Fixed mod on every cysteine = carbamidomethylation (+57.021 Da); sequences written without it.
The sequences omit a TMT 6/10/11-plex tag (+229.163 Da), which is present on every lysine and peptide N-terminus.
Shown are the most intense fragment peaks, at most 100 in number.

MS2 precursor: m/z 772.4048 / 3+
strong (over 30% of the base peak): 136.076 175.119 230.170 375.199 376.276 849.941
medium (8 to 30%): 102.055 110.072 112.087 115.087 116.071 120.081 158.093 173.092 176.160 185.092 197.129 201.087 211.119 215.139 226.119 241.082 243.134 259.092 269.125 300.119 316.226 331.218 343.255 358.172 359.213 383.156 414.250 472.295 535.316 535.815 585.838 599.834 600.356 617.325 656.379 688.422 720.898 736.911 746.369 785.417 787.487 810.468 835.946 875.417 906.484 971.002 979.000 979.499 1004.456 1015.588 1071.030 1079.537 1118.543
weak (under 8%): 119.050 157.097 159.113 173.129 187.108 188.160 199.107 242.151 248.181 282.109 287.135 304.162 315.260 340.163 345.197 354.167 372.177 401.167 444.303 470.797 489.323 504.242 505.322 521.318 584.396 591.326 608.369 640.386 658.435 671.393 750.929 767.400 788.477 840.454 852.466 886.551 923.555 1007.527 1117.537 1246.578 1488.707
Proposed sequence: ELQARIEELEEEIEAER (confidence 50%) / ELQARIEELEEELEAER (confidence 50%)
Observed mass: 2314.193 Da
Peak assignments (first sequence): y1 175.119 | y2 304.162 | y3 375.199 | y4 504.242 | y5 617.325 | y6 746.369 | y7 875.417 | y8 1004.456 | y9 1117.537 | y10 1246.578 | y12 1488.707 | y16^2+ 979.000 | b1 359.213 | b2 472.295 | b3 600.356 | b4 671.393 | b5^2+ 414.250 | b6^2+ 470.797 | b7^2+ 535.316 | b8^2+ 599.834 | b9^2+ 656.379 | b10^2+ 720.898 | b11^2+ 785.417 | b12^2+ 849.941 | b13^2+ 906.484 | b14^2+ 971.002 | y1-NH3 158.093 | y2-NH3 287.135 | y3-NH3 358.172 | b5-NH3 810.468 | b6-NH3 923.555 | b8-NH3^2+ 591.326 | a1 331.218 | a2 444.303 | internal-EA-CO 173.092 | internal-EA 201.087 | internal-IE-CO 215.139 | internal-EE-H2O 241.082 | internal-LQ 242.151 | internal-IE 243.134 | internal-EE 259.092 | internal-IEE-H2O 354.167 | internal-IEE 372.177 | E immonium 102.055 | R-NH3 immonium 112.087 | whole tag 230.170 | y16^2+ iso1 979.499 | y9 iso1 1118.543

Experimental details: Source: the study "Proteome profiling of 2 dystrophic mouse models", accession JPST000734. Sample origin: Mus musculus. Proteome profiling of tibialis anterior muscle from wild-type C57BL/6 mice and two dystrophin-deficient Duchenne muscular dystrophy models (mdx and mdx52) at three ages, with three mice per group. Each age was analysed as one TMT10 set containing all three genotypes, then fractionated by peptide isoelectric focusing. The sample: strain: C57BL/6 background; material: tibialis anterior muscle; health: mixed: healthy and Duchenne muscular dystrophy models; multiplexed genotypes: wild type, mdx, mdx52 (3 mice each); fraction: IEF fraction 21. Digestion of the proteins employed trypsin. Fragmentation was carried out by HCD, with Q Exactive as the instrument.